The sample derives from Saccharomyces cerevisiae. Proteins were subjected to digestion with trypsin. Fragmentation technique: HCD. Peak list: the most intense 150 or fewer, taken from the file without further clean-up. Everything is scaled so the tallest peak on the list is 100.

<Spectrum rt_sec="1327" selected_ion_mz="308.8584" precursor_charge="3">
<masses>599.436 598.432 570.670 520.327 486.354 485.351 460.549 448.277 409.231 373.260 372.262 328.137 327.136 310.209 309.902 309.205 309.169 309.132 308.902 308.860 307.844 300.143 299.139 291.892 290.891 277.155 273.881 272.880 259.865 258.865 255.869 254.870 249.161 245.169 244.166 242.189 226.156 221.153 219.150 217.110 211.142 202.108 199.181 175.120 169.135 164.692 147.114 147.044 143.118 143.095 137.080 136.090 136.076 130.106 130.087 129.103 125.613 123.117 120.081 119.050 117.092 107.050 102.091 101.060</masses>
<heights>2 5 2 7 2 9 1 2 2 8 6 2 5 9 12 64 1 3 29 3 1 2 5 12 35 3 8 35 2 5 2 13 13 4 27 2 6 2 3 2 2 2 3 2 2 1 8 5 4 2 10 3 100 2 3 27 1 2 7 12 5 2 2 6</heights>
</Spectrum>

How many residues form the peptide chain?
7 residues in total.

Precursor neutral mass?
The neutral mass is 923.553 Da, from (m/z − 1.00728) × 3.

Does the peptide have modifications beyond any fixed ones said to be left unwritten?
No, nothing to report.

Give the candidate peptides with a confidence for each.
1) YYLIKPK: confident, 98%

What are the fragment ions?
- 147.114: y1
- 244.166: y2
- 372.262: y3
- 485.351: y4
- 598.432: y5
- 327.136: b2
- 129.103: y1-18
- 130.087: y1-17
- 226.156: y2-18
- 299.139: a2
- 308.860: prec(3+)
- 242.189: internal IK
- 249.161: internal YL-28
- 277.155: internal YL
- 136.076: imm(Y)
- 130.106: y1-18 iso1
- 137.080: imm(Y) iso1
- 245.169: y2 iso1
- 300.143: a2 iso1
- 328.137: b2 iso1
- 486.354: y4 iso1
- 599.436: y5 iso1

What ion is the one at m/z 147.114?
m/z 147.114 is assigned as y1, that is, the last residue (K), charge 1+.

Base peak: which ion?
The signal at m/z 136.076 is annotated imm(Y): the immonium ion of tyrosine.

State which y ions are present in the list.
y1, y2, y3, y4 and y5.

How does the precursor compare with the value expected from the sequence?
Theoretical m/z = 308.8566, thus error = +5.8 ppm.